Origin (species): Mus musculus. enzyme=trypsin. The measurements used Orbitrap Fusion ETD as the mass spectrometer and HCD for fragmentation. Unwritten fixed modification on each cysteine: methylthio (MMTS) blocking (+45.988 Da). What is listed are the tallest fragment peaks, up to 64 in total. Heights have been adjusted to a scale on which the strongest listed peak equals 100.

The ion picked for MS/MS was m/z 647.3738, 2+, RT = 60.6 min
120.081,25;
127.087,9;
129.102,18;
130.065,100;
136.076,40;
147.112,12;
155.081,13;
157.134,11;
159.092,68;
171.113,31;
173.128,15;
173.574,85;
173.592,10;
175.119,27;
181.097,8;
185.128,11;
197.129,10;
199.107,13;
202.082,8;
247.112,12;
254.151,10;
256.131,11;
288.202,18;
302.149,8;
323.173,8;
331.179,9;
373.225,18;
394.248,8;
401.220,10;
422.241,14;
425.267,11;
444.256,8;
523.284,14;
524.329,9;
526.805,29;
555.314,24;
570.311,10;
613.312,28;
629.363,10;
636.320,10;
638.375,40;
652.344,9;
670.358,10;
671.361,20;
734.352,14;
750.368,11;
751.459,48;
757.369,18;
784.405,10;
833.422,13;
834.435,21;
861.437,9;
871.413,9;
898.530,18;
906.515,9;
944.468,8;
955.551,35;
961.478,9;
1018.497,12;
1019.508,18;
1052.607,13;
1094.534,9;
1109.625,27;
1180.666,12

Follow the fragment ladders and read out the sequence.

Precursor at m/z 647.3738 and 2+, hence neutral mass 1292.733 Da.

The y ladder begins at 19.018 (water plus a proton) and is read from the C-terminus:
y1 175.119: +156.101 = R
y2 288.202: +113.083 = L/I
y3 425.267: +137.065 = H
y4 524.329: +99.062 = V
y5 638.375: +114.046 = N
y6 751.459: +113.084 = L/I
y7 898.530: +147.071 = F
y8 955.551: +57.021 = G
y9 1052.607: +97.056 = P
y10 1109.625: +57.018 = G
y11 1180.666: +71.041 = A
From the final y ion to the whole peptide (MH+): 113.07 = L/I

So the match is IAGPGFINVHLR, and its mass works out to 1292.735 Da. The masses do not tell L from I, so that choice is not read from the ladders.

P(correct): 99%
Peak annotations: imm F 120.08; a2 157.13; y1 175.12; b2 185.13; y2 288.20; int. PGF 302.15; y3 425.27; y4 524.33; y9^2 526.81; y10^2 555.31; y5 638.38; y6 751.46; y7 898.53; y8 955.55; y9 1052.61; y10 1109.63; y11 1180.67